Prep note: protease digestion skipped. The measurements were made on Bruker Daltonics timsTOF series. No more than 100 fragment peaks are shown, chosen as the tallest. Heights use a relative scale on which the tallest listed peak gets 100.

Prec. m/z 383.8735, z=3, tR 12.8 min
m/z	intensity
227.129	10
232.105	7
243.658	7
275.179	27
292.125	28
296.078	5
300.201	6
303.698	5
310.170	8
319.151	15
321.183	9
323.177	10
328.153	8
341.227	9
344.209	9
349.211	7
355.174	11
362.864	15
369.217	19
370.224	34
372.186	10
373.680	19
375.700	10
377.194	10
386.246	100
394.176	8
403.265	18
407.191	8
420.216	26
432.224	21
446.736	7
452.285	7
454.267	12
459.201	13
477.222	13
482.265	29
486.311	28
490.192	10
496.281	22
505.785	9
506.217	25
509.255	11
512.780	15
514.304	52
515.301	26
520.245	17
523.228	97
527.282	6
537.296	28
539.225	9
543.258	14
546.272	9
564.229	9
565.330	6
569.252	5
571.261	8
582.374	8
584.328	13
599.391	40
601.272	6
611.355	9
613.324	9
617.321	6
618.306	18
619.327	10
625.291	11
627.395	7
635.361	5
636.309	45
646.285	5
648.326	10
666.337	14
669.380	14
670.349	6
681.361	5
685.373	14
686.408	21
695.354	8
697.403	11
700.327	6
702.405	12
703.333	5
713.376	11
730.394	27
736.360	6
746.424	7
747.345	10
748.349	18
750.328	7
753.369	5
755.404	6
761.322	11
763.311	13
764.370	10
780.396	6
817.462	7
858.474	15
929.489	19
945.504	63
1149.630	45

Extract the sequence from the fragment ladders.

The precursor has m/z 383.8735 and charge 3+, which gives a neutral mass of 1148.599 Da.

The y series goes from the C-terminus, and its starting value is water plus a proton (19.018):
y2 292.125: +273.107 = a gap that may be S + W (this step gives no order)
y3 420.216: +128.091 = K
y4 523.228: +103.012 = C
y5 636.309: +113.081 = L/I
y6 764.370: +128.061 = Q
Mass difference, last y ion to MH+: 385.24 = a gap, left open

In the b series, reading runs from the N-terminus and begins at a proton (1.007):
b? 386.246: +385.239 = a gap, left open
b? 514.304: +128.058 = Q
b? 627.395: +113.091 = L/I
b? 730.394: +102.999 = C
b? 858.474: +128.080 = K
b? 945.504: +87.030 = S
End of the b ladder to MH+ - H2O: 186.09 = W

That gives [385.239]QLCKSW; these steps do not settle the rest. Read L as L or I.

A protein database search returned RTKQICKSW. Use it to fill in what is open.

385.239 Da is RTK, whose residues add up to 385.244.
The peptide's calculated mass is 1148.612 Da.

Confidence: almost certain, 99%
What each peak is: 386.246 is b3, 523.228 is y4, 945.504 is b8, 514.304 is b4, 636.309 is y5, 599.391 is a5, 292.125 is y2, 486.311 is a4, 730.394 is b6, 420.216 is y3, 515.301 is b4 isotope, 496.281 is b4-H2O, 432.224 is internal ICKS, 369.217 is b3-NH3, 373.680 is y6-H2O++, 618.306 is y5-H2O, 858.474 is b7, 702.405 is a6, 713.376 is b6-NH3, 764.370 is y6, 747.345 is y6-NH3, 627.395 is b5, 446.736 is y7++